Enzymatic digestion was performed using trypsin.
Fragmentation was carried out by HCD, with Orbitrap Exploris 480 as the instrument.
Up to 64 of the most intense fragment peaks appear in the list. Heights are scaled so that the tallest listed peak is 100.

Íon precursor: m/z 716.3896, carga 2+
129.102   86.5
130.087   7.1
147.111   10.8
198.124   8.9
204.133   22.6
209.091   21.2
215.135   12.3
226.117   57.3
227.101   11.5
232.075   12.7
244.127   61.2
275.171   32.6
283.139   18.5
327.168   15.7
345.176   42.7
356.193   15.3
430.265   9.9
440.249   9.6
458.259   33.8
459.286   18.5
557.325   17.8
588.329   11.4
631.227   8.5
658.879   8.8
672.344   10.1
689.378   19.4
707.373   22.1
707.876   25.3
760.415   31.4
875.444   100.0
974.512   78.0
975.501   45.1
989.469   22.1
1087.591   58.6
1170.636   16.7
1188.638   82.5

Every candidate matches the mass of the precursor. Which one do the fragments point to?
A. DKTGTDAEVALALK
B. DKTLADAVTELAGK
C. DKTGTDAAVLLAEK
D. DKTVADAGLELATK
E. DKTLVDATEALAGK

Candidate E: DKTLVDATEALAGK. Tally of matched b and y ions: 6 for A, 10 for B, 6 for C, 6 for D and 17 for E.

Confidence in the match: 99%
Marked peaks: [(147.111, "y1"), (204.133, "y2"), (275.171, "y3"), (459.286, "y5"), (588.329, "y6"), (689.378, "y7"), (760.415, "y8"), (875.444, "y9"), (974.512, "y10"), (1087.591, "y11"), (1188.638, "y12"), (658.879, "y13²⁺"), (244.127, "b2"), (345.176, "b3"), (458.259, "b4"), (557.325, "b5"), (672.344, "b6"), (129.102, "y1-H2O"), (130.087, "y1-NH3"), (1170.636, "y12-H2O"), (226.117, "b2-H2O"), (227.101, "b2-NH3"), (327.168, "b3-H2O"), (440.249, "b4-H2O"), (430.265, "a4"), (707.373, "p-H2O²⁺"), (707.876, "p-NH3²⁺")]